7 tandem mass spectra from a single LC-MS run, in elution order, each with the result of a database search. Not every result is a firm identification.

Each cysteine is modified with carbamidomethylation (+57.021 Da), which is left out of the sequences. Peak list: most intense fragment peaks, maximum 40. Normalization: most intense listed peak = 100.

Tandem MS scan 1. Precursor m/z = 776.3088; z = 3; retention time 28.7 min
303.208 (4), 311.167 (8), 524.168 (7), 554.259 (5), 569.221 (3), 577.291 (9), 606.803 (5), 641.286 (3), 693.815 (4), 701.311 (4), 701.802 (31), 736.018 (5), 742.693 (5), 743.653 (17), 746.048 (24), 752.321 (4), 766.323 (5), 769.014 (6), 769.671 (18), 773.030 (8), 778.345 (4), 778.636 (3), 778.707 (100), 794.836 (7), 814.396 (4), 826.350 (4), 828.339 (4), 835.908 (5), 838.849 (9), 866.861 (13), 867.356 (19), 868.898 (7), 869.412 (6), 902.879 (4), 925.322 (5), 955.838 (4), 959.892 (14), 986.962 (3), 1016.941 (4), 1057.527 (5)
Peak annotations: y2 (303.208), y11^2 (701.802), y12^2 (766.323), y13^2 (794.836), y15^2 (866.861), y17^2 (959.892), b5 (524.168), b10 (925.322), b4-H3PO4 (311.167), b7-H3PO4 (554.259), b8-H3PO4 (641.286), p-H3PO4^3 (743.653), y15^2 M+1 (867.356)
Best match: GAS(ph)LDAGSGEPPMDYHEDDKR - 90%
Mods: phosphorylation on S3; Error: -7.0 ppm; Bond coverage: 7 of 20

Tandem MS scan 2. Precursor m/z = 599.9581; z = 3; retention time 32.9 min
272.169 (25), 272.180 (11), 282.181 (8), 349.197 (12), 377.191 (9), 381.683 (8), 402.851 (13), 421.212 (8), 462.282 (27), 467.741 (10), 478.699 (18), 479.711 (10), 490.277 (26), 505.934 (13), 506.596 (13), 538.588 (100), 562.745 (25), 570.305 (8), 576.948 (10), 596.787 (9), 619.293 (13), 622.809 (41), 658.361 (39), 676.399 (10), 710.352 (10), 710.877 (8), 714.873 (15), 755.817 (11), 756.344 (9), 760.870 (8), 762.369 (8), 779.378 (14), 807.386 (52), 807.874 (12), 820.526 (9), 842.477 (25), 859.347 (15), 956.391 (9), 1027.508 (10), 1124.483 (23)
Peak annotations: y2 (272.169), y7 (859.347), y8 (956.391), y8^2 (478.699), y10 (1124.483), y10^2 (562.745), y11^2 (619.293), y15^2 (807.386), y15^3 (538.588), b3 (282.181), b9 (842.477), y11-H3PO4^2 (570.305), b15-H3PO4^2 (714.873), internal-PAAH (377.191), internal-PAAHI (490.277)
Best match: ALPAAHIPAPPHEGS(ph)PR - 90%
Mods: phosphorylation on S15; Error: -11.0 ppm; Bond coverage: 7 of 16

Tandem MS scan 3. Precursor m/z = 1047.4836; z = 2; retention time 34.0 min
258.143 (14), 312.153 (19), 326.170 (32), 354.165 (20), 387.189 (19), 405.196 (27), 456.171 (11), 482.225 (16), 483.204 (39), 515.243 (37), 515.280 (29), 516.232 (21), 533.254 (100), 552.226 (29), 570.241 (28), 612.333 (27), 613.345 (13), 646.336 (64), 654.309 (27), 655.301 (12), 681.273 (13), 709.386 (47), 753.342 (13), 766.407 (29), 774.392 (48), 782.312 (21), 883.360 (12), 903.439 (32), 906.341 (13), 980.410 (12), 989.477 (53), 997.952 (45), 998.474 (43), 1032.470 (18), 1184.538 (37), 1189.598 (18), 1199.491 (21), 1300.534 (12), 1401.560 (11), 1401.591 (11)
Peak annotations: y5 (515.280), y6 (612.333), y7 (709.386), y8 (766.407), y20^2 (997.952), b7-H3PO4 (654.309)
Best match: VPASETS(ph)PGPPPMGPPPPSSK - 60% / VPASET(ph)SPGPPPMGPPPPSSK - 15% / VPAS(ph)ETSPGPPPMGPPPPSSK - 10%

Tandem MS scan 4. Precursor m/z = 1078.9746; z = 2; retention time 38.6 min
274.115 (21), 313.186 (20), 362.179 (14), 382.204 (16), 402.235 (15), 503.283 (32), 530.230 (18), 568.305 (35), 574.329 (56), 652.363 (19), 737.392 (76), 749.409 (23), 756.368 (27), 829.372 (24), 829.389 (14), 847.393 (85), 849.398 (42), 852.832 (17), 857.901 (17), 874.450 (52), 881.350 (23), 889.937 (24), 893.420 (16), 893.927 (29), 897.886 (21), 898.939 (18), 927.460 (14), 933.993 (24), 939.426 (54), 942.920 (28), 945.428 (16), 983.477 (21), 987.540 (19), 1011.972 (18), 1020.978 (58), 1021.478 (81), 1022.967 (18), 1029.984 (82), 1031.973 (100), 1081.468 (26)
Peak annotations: y5 (574.329), y6 (737.392), y7 (874.450), y8 (987.540), b2 (274.115), b5 (530.230), y15-H3PO4^2 (857.901), y15-H2O^2 (897.886), y16-H3PO4^2 (893.420), b17-H3PO4^2 (942.920), p-H3PO4^2 (1029.984), y16-H3PO4^2 M+1 (893.927)
Best match: SWAQGSS(ph)EQELHYASLQR - 70% / SWAQGS(ph)SEQELHYASLQR - 20%

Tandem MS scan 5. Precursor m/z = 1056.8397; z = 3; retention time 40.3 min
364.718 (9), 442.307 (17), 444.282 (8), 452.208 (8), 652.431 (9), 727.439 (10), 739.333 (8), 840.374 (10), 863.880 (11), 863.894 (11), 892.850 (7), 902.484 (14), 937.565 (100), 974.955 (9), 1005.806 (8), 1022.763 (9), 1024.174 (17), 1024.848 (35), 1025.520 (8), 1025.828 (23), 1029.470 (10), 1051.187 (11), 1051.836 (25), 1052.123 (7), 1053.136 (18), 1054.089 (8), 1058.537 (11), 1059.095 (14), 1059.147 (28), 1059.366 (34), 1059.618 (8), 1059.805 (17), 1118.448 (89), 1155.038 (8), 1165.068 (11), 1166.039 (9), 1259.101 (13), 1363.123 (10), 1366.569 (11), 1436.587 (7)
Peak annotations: y4 (444.282), y22^2 (1165.068), b7 (739.333), b8 (840.374), b26^2 (1363.123), p-H3PO4^3 (1024.174)
Best match: KGSLS(ph)SVTPSPTPENEDLHAATVNPDPSLK - 20% / KGS(ph)LSSVTPSPTPENEDLHAATVNPDPSLK - 15% / KGSLSS(ph)VTPSPTPENEDLHAATVNPDPSLK - 15% / KGSLSSVT(ph)PSPTPENEDLHAATVNPDPSLK - 5% / another sequence or form - 45%

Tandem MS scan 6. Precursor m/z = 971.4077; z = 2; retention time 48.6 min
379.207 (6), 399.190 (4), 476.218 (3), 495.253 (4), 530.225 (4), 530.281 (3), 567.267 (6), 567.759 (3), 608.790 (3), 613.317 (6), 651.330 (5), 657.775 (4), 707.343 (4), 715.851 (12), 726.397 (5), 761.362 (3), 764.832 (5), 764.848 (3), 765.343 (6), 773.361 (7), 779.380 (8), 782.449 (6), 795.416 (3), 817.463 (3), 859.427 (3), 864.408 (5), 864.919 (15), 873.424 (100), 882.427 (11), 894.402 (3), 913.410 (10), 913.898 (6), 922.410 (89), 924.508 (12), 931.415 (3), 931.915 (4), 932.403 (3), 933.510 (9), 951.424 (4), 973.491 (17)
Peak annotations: y3 (379.207), y6 (779.380), y7 (894.402), y8 (951.424), y8^2 (476.218), b5 (530.281), y6-H2O (761.362), y10-H3PO4^2 (567.267), y11-H3PO4^2 (657.775), y13-H3PO4^2 (764.848), b4-H2O (399.190), b6-H3PO4 (613.317), b7-H3PO4 (726.397), p-H3PO4^2 (922.410)
Best match: SLDTIT(ph)LS(ph)GDERDFGR - 95%
Mods: phosphorylation on T6 and phosphorylation on S8; Error: +4.6 ppm; Bond coverage: 5 of 15

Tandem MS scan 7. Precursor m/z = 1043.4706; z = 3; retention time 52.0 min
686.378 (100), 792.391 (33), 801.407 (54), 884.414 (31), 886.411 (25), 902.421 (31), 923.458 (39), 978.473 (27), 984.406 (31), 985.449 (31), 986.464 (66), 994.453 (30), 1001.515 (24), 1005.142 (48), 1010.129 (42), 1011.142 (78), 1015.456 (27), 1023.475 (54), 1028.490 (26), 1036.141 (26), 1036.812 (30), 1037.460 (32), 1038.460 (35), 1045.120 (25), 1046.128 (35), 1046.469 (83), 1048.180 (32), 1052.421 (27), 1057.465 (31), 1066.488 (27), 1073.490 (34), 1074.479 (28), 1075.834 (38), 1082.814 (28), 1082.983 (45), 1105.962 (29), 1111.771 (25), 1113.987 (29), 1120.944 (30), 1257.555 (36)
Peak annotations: y6 (686.378), y7 (801.407), y9 (1001.515), y14^2 (792.391), y18^2 (1023.475), y19^2 (1113.987), b9 (902.421), b9-H2O (884.414), b10-H3PO4 (985.449), p-H2O^3 (1037.460)
Best match: DPAMSSVTLT(ph)PPTS(ph)PEEVQTVDPQSVQK - 30% / DPAMSSVTLT(ph)PPT(ph)SPEEVQTVDPQSVQK - 5% / DPAMS(ph)SVTLTPPTS(ph)PEEVQTVDPQSVQK - 5% / DPAMSS(ph)VTLTPPTS(ph)PEEVQTVDPQSVQK - 5% / another sequence or form - 55%

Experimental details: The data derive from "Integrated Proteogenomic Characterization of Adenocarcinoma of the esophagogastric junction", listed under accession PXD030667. Sample organism: Homo sapiens. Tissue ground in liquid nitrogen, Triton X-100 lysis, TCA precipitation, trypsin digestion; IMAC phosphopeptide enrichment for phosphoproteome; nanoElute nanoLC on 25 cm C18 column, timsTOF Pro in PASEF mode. Peptides were generated by digestion with trypsin.